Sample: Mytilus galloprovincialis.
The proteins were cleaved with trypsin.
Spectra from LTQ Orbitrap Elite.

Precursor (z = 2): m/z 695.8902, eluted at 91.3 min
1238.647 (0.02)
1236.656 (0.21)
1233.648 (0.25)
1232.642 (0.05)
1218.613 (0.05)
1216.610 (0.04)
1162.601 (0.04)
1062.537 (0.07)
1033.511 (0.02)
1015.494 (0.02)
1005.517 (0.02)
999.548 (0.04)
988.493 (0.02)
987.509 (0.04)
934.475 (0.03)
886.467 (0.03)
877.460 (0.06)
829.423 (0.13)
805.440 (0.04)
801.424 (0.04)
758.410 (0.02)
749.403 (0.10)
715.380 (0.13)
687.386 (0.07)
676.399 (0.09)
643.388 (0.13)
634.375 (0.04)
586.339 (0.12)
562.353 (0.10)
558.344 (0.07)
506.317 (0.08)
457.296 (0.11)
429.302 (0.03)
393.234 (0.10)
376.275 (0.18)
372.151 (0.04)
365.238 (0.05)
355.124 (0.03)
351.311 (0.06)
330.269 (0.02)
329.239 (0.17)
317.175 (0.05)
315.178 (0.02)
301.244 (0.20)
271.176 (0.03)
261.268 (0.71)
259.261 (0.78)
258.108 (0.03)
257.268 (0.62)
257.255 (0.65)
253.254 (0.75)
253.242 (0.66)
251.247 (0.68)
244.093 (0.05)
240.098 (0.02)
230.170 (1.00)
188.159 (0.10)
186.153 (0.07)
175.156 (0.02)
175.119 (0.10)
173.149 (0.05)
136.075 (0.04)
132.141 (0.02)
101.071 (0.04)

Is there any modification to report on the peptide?
Yes, as follows: a TMT 6/10/11-plex tag on the N-terminus and a TMT 6/10/11-plex tag on K7.

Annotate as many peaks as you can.
376.275: y1 | 562.353: y2 | 676.399: y3 | 805.440: y4 | 934.475: y5 | 1062.537: y6 | 329.239: b1 | 457.296: b2 | 586.339: b3 | 715.380: b4 | 829.423: b5 | 1015.494: b6 | 301.244: a1 | 429.302: a2 | 558.344: a3 | 687.386: a4 | 801.424: a5 | 987.509: a6 | 101.071: Imm-Q | 230.170: whole tag

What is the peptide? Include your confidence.
(tmt)-VQEENWK(tmt)
Probability correct: 0.99

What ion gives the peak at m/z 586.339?
m/z 586.339 is assigned as b3, that is, the first 3 residues (VQE), charge 1+.